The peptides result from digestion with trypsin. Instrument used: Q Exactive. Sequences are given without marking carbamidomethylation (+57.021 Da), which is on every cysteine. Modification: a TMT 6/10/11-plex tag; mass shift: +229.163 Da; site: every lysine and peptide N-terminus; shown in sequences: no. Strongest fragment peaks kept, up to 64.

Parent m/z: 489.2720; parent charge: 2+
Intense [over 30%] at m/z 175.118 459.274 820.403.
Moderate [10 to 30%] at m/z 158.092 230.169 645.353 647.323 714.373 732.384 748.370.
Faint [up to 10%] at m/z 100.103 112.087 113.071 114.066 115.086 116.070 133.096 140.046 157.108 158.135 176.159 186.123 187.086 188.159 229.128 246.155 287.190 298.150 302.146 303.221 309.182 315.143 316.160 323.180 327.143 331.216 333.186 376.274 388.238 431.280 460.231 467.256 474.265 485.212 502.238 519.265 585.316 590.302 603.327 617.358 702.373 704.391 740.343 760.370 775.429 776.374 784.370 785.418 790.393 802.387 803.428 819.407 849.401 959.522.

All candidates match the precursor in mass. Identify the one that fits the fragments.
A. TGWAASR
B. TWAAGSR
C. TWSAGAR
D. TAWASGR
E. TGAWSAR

Choice E, TGAWSAR.

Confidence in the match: 99%
Peak assignments: {"175.118": "y1", "246.155": "y2", "333.186": "y3", "519.265": "y4", "590.302": "y5", "647.323": "y6", "331.216": "b1", "388.238": "b2", "459.274": "b3", "645.353": "b4", "732.384": "b5", "803.428": "b6", "157.108": "y1-18", "158.092": "y1-17", "229.128": "y2-17", "316.160": "y3-17", "502.238": "y4-17", "714.373": "b5-18", "785.418": "b6-18", "303.221": "a1", "431.280": "a3", "617.358": "a4", "704.391": "a5", "775.429": "a6", "315.143": "int GAW", "112.087": "Imm-R-17", "230.169": "cleaved tag"}